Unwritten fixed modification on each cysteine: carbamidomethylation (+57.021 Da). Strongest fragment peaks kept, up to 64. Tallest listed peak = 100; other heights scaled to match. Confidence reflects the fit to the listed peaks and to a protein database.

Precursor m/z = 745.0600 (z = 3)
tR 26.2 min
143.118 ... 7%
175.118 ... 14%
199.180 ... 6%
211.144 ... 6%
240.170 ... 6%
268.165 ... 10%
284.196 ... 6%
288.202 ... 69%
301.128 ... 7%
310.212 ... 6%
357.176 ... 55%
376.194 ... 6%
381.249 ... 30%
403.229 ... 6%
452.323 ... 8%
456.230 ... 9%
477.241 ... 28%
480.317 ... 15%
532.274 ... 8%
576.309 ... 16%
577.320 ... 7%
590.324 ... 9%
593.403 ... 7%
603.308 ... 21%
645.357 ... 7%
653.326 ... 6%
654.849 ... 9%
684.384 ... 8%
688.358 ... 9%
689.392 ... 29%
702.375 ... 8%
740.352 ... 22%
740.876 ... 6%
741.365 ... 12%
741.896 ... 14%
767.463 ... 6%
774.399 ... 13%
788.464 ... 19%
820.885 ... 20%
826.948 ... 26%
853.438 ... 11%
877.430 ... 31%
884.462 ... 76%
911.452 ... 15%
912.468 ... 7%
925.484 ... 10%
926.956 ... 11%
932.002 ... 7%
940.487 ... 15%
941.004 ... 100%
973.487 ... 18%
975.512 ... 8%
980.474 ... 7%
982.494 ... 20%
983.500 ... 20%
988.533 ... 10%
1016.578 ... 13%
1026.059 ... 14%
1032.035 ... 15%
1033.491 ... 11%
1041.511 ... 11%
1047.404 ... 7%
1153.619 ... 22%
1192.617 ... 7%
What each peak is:
175.12,y1 +R
288.20,y2 +L
403.23,y3 +D
645.36,y5 +EI
774.40,y6 +E
911.45,y7 +H
456.23,y7++
982.49,y8 +A
654.85,y11++ +LNV
740.88,y13++ +GD
820.89,y14++ +C
877.43,y15++ +L
926.96,y16++ +V
983.50,y17++ +L
1032.04,y18++ +P
688.36,y18+++
268.17,b2 +[Acetyl]-KP
381.25,b3 +L
480.32,b4 +V
593.40,b5 +L
925.48,b8 +CGD
973.49,b17++
532.27,y9-H2O++
143.12,a1
240.17,a2
452.32,a4
310.21,PLV internal
Candidates, best first:
* [Acetyl]-KPLVLCGDLNVAHEEIDLR (98%)
Mods: acetylation on the N-terminus
Monoisotopic mass: 2232.1573 Da
Precursor error: +0.4 ppm
From protein: DNA repair nuclease/redox regulator APEX1 (APEX1, P27695)
Location: 203-221
Organism: Homo sapiens
Precursor neutral mass: 2232.158 Da
Order not fixed by the main ion series: G7-D8, L9-V11, E15-I16

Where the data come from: Sample: Homo sapiens. Protein amino groups acetylated, ubiquitin removed by USP2 catalytic core, freed lysine amines chemically tagged; ubiquitinated peptides isolated by COFRADIC fractionation; LC-MS/MS on Q Exactive. Sample conditions: run type: fraction series; strain: Jurkat; material: cell lysate; extract: ubiquitinated peptides (COFRADIC enrichment); method: Q Exactive. Protease used: trypsin. Fragmentation type: HCD.